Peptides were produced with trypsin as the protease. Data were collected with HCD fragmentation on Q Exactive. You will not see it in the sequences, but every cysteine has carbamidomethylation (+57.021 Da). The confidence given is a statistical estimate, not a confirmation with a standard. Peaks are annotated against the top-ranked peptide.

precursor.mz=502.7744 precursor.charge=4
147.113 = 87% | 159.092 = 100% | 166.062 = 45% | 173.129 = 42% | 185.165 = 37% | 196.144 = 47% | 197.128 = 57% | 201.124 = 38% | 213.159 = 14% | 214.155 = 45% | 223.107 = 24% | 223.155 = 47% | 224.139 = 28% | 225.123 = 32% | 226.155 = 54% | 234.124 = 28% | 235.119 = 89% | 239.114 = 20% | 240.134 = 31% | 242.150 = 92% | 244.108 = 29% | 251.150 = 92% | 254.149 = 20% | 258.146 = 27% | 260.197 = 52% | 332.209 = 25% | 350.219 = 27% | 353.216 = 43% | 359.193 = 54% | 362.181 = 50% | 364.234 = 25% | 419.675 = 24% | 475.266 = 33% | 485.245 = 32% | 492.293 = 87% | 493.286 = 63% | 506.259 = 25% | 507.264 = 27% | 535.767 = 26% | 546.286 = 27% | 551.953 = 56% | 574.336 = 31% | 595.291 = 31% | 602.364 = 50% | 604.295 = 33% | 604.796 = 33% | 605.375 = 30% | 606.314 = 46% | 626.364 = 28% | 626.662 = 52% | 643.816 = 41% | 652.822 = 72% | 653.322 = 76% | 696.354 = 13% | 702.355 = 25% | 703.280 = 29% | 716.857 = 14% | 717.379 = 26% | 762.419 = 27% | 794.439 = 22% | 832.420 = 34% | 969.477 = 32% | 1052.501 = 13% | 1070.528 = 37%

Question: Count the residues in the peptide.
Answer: It contains 17 residues.

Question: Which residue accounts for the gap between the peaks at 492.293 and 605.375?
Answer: The gap comes to 113.082. The residue that fits is leucine or isoleucine (L/I), residue mass 113.084.

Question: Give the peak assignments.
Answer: y1 at 147.11 | y2 at 260.20 | y5 at 602.36 | y7 at 832.42 | y8 at 969.48 | y8^2+ at 485.25 | y9 at 1070.53 | y9^2+ at 535.77 | y10^2+ at 604.30 | y11^2+ at 652.82 | y12^2+ at 702.36 | y14^3+ at 551.95 | b2 at 242.15 | b4 at 492.29 | b5 at 605.38 | y10-H2O^2+ at 595.29 | y11-H2O^2+ at 643.82 | b2-H2O at 224.14 | b2-NH3 at 225.12 | b4-NH3 at 475.27 | a2 at 214.16 | internal-IV-CO at 185.17 | internal-VP at 197.13 | internal-IV at 213.16 | internal-IH-CO at 223.16 | internal-PH at 235.12 | internal-HT at 239.11 | internal-GW at 244.11 | internal-IH at 251.15 | internal-HIV at 350.22 | internal-IHI at 364.23 | internal-PHTHDD at 703.28 | immonium W at 159.09 | y10^2+ isotope at 604.80 | y11^2+ isotope at 653.32

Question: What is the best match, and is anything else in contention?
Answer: LQIHIVPHTHDDVGWLK (confidence 0.99)

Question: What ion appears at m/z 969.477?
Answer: m/z 969.477 is assigned as y8, that is, the last 8 residues (HDDVGWLK), charge 1+.

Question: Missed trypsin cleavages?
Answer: There are none.